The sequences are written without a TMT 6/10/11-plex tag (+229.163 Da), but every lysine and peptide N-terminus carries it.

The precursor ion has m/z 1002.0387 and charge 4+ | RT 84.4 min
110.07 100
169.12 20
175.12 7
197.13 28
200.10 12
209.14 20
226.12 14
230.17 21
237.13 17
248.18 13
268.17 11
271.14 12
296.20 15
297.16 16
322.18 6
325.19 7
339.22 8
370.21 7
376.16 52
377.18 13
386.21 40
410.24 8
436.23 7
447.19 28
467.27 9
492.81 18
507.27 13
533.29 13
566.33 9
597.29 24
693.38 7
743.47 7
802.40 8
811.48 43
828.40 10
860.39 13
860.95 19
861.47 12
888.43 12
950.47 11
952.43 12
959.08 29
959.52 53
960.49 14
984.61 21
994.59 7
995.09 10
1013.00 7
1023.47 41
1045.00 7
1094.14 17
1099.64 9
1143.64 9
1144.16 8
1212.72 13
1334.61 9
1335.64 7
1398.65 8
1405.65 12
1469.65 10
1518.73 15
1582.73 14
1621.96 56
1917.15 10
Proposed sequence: M[Oxidation]GYPEEAPYDAIHVGAAAPVVPQALLDQLKPGGR
Match confidence: 90%
Mods: oxidation on M1
Explained intensity: 65%
Observed mass: 4004.126 Da
Stretches of unproven order: M1-Y3, P4-E6, P8-A11, G15-A17, P19-V21, P22-L25, Q28-L29, P31-R34
Peak annotations: 110.07 Imm-H; 197.13 internal PV; 200.10 internal QA; 209.14 internal HV-28; 226.12 internal PQ; 230.17 tag ion; 237.13 internal HV; 296.20 internal PVV; 325.19 internal VPQ; 386.21 y4; 447.19 internal GYPE; 492.81 y7^2+; 533.29 b3-64; 597.29 b3; 743.47 y5; 811.48 y13^2+; 860.39 b13^2+; 888.43 b6-64; 952.43 b6; 959.08 y16^2+; 984.61 y7; 994.59 y17^2+; 995.09 y17^2+ iso1; 1023.47 b7; 1045.00 b18^2+; 1094.14 y20^2+; 1099.64 y8; 1212.72 y9; 1334.61 b10-64; 1405.65 b11-64; 1469.65 b11; 1518.73 b12-64; 1582.73 b12; 1621.96 y13; 1917.15 y16

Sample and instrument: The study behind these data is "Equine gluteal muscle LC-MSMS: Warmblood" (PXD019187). The biological source of the sample is Equus caballus. Enzymatic digestion was performed using trypsin. These spectra were measured on Q Exactive HF.